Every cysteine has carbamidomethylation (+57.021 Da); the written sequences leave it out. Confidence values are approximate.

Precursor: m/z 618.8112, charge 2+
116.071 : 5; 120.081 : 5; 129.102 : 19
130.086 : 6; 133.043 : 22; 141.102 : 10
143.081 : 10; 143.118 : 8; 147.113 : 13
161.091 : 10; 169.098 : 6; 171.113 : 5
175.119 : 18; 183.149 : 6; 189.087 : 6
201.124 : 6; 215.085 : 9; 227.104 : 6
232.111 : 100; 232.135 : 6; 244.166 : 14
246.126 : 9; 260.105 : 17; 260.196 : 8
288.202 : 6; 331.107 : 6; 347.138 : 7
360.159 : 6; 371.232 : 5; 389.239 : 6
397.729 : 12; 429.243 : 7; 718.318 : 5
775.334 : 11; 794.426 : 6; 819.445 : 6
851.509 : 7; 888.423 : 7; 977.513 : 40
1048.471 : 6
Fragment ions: 129.102 -> y1-18 | 130.086 -> y1-17 | 133.043 -> a1 | 147.113 -> y1 | 201.124 -> internal-SI | 232.111 -> a2 | 260.105 -> b2 | 260.196 -> y2 | 347.138 -> b3 | 371.232 -> y3-18 | 389.239 -> y3 | 819.445 -> y7 | 977.513 -> y9
Hits:
- CVSATESIEIK (99%)
Chemical formula: C51H89N13O20S; Monoisotopic mass: 1235.6068 Da; Error: +0.9 ppm; Bonds covered: 6 of 10; Source protein: Cleavage and polyadenylation specificity factor subunit 2 (Cpsf2, O35218); Organism: Mus musculus; Observed mass: 1235.608 Da; Order taken from the database: C1-V2, T5-I8

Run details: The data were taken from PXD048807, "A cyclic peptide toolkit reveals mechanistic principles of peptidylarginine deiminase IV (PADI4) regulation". Taxonomy: Mus musculus. Experimental condition: strain: E14 mouse embryonic stem cells; material: cell lysate; genotype: stable expression of human PADI4; extract: cyclic peptide pull-down. Enzymatic digestion was performed using trypsin. The mass spectrometer used was Q Exactive, with HCD as the fragmentation method.